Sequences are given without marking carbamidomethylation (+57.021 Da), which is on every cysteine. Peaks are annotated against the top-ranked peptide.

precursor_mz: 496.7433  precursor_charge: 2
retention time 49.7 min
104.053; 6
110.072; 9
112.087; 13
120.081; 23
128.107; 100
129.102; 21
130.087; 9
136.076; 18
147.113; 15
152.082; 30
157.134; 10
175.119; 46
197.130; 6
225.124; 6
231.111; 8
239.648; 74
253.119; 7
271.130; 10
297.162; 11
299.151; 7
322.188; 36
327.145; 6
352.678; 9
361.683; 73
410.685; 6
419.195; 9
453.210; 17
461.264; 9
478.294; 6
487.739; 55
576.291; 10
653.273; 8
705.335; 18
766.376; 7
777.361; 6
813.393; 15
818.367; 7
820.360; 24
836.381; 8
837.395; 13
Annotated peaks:
| m/z | ion |
|---|---|
| 175.119 | y1 |
| 478.294 | y3 |
| 297.162 | y4^2 |
| 361.683 | y5^2 |
| 837.395 | y6 |
| 419.195 | y6^2 |
| 271.130 | b2 |
| 818.367 | b6 |
| 461.264 | y3-NH3 |
| 576.291 | y4-NH3 |
| 705.335 | y5-NH3 |
| 352.678 | y5-H2O^2 |
| 820.360 | y6-NH3 |
| 410.685 | y6-NH3^2 |
| 253.119 | b2-H2O |
| 128.107 | a1 |
| 487.739 | precursor-H2O^2 |
| 112.087 | imm. R-NH3 |
| 120.081 | imm. F |
Hits:
- [+42.0106]-IDEDFRR, probability 85%
- another sequence or form, probability 15%
Molecular formula: C42H65N13O15; Explained intensity: 58%; Bond coverage: 5 of 6; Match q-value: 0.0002; Measured neutral mass: 991.472 Da; Residues whose order the peaks leave open: F5-R6

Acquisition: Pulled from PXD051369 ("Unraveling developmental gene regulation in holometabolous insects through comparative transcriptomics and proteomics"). Source organism: Bombyx mori. Recorded for this sample: material: whole animal; time: pupa, day 3 post-pupation; stage: pupa. Enzyme used for proteolysis: trypsin. MS/MS on Orbitrap Exploris 480, fragmentation by HCD.